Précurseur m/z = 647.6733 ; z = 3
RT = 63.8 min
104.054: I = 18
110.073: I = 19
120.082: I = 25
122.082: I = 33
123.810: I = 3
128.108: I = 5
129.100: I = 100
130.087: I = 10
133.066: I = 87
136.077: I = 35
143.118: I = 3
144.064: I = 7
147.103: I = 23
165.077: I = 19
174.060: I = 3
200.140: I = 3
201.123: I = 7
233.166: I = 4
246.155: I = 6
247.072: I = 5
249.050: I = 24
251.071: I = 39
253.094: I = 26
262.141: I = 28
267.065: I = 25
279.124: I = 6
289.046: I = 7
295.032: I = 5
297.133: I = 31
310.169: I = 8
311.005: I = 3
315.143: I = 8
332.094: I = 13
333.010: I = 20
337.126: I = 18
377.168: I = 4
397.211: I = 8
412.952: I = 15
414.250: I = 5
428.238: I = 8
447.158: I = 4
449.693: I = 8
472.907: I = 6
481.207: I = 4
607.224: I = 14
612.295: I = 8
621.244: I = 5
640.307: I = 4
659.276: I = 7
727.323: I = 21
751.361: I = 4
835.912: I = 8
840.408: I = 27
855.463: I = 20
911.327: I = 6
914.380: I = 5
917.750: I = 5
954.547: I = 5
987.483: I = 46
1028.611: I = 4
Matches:
1. AKDKLNNAVFLDNTSYK (probable)
Mods: none
Calculated mass: 1940.0003 Da
Error: -1.2 ppm
Cleavages seen: 7 of 16
Stretches of unproven order: A1-K2, D3-A8, N13-T14, S15-K17
Ion assignments:
- 120.082: imm. F
- 130.087: y1-NH3+
- 136.077: imm. Y
- 200.140: b2+
- 397.211: y3+
- 428.238: b8++
- 612.295: y5+
- 727.323: y6+
- 840.408: y7+
- 855.463: b8+
- 954.547: b9+
- 987.483: y8+

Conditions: The material is from Paramecium tetraurelia. The sample: material: whole-cell extract; time: beginning of sexual cycle (meiosis); medium: WGP medium, then starved; extract: anti-FLAG immunoprecipitate. The peptides result from digestion with trypsin. Analysis was carried out on Q Exactive.